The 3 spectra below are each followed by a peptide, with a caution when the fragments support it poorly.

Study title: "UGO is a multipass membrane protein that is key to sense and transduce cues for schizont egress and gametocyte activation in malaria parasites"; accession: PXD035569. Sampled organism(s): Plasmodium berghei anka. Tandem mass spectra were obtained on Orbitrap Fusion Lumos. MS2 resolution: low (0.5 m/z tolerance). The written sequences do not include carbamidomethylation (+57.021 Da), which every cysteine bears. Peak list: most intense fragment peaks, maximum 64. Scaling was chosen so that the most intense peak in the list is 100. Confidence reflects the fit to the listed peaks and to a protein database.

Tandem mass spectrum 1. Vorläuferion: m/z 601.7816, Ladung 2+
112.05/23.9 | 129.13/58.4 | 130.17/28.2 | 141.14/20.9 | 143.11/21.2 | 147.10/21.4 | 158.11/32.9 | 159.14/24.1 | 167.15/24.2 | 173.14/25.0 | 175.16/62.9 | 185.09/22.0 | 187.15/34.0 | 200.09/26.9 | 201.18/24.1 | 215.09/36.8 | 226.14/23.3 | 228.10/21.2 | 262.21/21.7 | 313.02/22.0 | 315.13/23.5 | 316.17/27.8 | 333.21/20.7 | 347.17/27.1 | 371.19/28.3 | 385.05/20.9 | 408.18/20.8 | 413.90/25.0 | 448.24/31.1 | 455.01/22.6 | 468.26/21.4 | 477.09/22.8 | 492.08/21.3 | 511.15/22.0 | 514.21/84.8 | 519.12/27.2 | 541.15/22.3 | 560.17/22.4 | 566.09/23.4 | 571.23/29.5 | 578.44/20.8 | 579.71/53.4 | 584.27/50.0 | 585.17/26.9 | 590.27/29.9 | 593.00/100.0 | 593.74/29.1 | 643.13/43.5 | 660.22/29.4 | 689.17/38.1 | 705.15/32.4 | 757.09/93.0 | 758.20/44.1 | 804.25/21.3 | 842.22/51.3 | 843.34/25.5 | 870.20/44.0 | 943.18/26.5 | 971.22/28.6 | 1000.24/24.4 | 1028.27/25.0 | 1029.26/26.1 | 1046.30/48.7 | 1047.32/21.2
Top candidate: KAFS[Phospho]ENALSR
Posterior probability: 98%
Calculated monoisotopic mass: 1201.5493 Da | Share of listed intensity explained: 29%
What each peak is: 175.16 y_1 | 200.09 b_2 | 262.21 y_2 | 347.17 b_3 | 514.21 b_4 | 560.17 y_5 | 593.00 parent-H2O++ | 643.13 b_5 | 689.17 y_6 | 757.09 b_6 | 758.20 b_6 M+1 | 1028.27 b_9

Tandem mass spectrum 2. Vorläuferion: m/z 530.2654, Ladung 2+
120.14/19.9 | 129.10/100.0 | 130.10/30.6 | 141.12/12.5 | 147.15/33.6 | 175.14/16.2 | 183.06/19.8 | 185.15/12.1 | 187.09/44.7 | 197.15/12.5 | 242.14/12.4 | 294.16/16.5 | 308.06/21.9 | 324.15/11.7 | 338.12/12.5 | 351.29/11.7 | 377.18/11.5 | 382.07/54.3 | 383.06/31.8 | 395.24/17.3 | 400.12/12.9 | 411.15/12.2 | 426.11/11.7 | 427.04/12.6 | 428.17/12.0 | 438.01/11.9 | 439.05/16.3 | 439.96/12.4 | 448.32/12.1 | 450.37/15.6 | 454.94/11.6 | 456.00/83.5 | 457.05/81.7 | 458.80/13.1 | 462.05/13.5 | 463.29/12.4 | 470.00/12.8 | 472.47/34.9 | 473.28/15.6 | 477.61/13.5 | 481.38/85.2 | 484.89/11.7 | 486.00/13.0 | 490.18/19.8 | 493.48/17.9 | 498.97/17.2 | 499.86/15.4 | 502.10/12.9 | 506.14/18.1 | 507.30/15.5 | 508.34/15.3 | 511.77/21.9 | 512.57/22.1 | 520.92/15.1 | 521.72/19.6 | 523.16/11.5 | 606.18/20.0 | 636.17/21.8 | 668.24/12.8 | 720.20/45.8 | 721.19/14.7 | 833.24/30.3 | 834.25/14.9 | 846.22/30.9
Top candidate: KLNT[Phospho]QTFK
Posterior probability: 98%
Calculated monoisotopic mass: 1058.5162 Da | Share of listed intensity explained: 29%
What each peak is: 120.14 F immonium | 129.10 y_1-H2O | 147.15 y_1 | 242.14 b_2 | 294.16 y_2 | 338.12 b_3-H2O | 377.18 y_3-H2O | 395.24 y_3 | 481.38 parent-H3PO4++ | 523.16 y_4 | 606.18 y_5-H3PO4 | 668.24 b_6-H3PO4 | 720.20 y_6-H3PO4 | 721.19 y_6-H3PO4 M+1

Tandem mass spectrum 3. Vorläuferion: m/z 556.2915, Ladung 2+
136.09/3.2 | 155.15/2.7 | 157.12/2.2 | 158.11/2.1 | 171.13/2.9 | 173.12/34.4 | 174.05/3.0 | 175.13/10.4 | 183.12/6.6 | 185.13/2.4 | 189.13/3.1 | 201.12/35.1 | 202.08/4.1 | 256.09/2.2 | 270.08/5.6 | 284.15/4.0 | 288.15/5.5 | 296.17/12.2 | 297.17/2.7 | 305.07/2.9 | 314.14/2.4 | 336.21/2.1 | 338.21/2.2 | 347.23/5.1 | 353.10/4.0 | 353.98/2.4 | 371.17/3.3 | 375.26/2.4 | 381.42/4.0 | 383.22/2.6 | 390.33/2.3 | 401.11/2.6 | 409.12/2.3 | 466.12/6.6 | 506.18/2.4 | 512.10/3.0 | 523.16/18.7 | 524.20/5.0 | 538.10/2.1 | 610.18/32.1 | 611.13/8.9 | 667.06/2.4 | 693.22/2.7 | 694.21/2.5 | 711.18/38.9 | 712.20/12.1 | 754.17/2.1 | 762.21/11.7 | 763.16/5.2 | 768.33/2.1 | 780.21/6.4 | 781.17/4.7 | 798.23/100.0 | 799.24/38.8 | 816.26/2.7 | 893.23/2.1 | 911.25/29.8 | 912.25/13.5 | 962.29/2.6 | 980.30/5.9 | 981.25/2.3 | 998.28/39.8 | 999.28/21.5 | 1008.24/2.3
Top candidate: ISLDT[Phospho]TLIR
Posterior probability: 60%
Competing matches: ISLDTT[Phospho]LIR (prob. 40%)
What each peak is for the leading candidate: 157.12 y_1-H2O | 173.12 a_2 | 175.13 y_1 | 183.12 b_2-H2O | 201.12 b_2 | 270.08 y_2-H2O | 288.15 y_2 | 296.17 b_3-H2O | 314.14 b_3 | 383.22 y_3-H2O | 512.10 b_5-H3PO4 | 610.18 b_5 | 611.13 b_5 M+1 | 693.22 b_6-H2O | 711.18 b_6 | 712.20 b_6 M+1 | 780.21 y_6-H2O | 798.23 y_6 | 799.24 y_6 M+1 | 911.25 y_7 | 912.25 y_7 M+1 | 998.28 y_8 | 999.28 y_8 M+1